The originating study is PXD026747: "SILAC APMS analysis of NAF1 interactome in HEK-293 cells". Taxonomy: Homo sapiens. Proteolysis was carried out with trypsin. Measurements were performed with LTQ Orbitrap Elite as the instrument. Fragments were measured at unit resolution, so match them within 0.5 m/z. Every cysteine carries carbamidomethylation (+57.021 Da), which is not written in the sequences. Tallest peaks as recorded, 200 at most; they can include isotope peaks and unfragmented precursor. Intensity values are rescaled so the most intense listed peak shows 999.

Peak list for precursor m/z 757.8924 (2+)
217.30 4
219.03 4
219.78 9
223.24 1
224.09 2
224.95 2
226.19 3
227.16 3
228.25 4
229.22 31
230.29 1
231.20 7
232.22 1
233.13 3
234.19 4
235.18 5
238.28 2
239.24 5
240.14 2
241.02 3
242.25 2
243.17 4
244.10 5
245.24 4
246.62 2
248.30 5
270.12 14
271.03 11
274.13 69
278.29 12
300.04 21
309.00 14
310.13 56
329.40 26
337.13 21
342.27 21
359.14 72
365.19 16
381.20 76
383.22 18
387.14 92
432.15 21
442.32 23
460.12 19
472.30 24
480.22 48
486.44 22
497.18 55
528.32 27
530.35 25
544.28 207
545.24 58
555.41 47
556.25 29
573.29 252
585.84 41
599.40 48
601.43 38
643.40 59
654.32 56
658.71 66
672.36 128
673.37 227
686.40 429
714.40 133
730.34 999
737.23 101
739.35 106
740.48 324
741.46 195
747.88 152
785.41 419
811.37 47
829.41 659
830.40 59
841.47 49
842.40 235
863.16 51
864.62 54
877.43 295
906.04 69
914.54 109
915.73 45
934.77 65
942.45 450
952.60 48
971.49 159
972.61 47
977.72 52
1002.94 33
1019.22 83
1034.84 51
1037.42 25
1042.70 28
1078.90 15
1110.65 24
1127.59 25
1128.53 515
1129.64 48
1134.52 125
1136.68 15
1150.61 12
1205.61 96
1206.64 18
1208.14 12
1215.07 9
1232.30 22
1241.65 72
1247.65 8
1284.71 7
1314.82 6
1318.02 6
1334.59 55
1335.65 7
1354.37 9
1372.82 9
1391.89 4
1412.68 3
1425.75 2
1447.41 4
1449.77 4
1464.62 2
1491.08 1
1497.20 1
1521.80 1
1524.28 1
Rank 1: AAMIWIVGEYAER[Label:13C(6)] (prob. 99%)
Chemical formula: C63[13C]6H105N17O19S
Bond coverage: 10 of 12
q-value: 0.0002
Precursor neutral mass: 1513.770 Da
Matched peaks: b3 (274.13), y2 (310.13), a4 (359.14), y3 (381.20), b4 (387.14), y4 (544.28), b5-H2O (555.41), b5 (573.29), y5 (673.37), b6 (686.40), y6 (730.34), b7 (785.41), y7-H2O (811.37), y7 (829.41), y7 iso1 (830.40), b8 (842.40), y8 (942.45), b9 (971.49), b9 iso1 (972.61), y9-H2O (1110.65), y9 (1128.53), y9 iso1 (1129.64), b10 (1134.52), b11 (1205.61), b11 iso1 (1206.64), y10 (1241.65), b12 (1334.59), b12 iso1 (1335.65)